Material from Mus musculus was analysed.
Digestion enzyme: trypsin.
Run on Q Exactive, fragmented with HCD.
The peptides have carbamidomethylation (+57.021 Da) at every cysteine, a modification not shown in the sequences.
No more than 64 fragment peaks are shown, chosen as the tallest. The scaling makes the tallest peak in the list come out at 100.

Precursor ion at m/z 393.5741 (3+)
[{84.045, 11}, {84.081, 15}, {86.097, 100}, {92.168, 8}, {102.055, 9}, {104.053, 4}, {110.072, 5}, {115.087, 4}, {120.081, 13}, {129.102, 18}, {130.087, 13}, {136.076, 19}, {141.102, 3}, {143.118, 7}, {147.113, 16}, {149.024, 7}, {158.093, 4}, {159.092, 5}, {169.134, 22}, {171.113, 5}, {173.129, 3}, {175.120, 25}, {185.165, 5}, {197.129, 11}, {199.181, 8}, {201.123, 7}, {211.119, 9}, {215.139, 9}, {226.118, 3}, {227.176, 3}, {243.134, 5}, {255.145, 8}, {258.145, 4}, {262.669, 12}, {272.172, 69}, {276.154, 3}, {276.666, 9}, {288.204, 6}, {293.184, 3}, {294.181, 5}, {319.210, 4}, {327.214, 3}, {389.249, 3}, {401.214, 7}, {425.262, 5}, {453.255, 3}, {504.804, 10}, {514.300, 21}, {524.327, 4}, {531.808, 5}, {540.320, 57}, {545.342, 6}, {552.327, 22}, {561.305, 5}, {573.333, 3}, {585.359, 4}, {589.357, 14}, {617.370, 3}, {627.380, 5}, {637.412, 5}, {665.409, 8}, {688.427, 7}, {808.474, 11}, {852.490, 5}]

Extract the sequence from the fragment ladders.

The precursor, m/z 393.5741 with charge state 3+, has neutral mass 1177.700 Da.

Series: y; read from: C-terminus; start: water plus a proton (19.018):
y1 175.120: +156.102 = R
y2 272.172: +97.052 = P
y3 401.214: +129.042 = E
y4 514.300: +113.086 = L/I
y5 627.380: +113.080 = L/I
y7 852.490: +225.110 = perhaps P + Q (order unknown)
Going from the last y ion to the whole peptide (MH+): 326.22 = a gap, left open

b series | from N-terminus | start H+ (1.007):
b2 171.113: +170.106 = perhaps A + V, or G + L/I (order unknown)
b3 327.214: +156.101 = R
b5 552.327: +225.113 = perhaps P + Q (order unknown)
b6 665.409: +113.082 = L/I

These steps get as far as (170.106 Da)R(225.113 Da)LLEPR, leaving the gaps open. I and L are not distinguished.

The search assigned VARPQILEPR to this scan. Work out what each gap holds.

170.106 Da is VA, whose residues add up to 170.106.
225.113 Da is PQ, whose residues add up to 225.111.
Its calculated mass is 1177.693 Da, and the precursor gives 1177.700.

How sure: 0.99
Assignments: 84.045 [imm. E-H2O], 86.097 [imm. L/I], 102.055 [imm. E], 143.118 [a_2], 158.093 [y_1-NH3], 171.113 [b_2], 175.120 [y_1], 199.181 [int IL-CO], 215.139 [int LE-CO], 226.118 [int PQ], 227.176 [int IL], 243.134 [int LE], 255.145 [y_2-NH3], 272.172 [y_2], 276.666 [b_5 2+], 327.214 [b_3], 401.214 [y_3], 453.255 [int ARPQ], 504.804 [y_8 2+], 514.300 [y_4], 524.327 [a_5], 531.808 [y_9-NH3 2+], 540.320 [y_9 2+], 552.327 [b_5], 627.380 [y_5], 637.412 [a_6], 665.409 [b_6], 852.490 [y_7]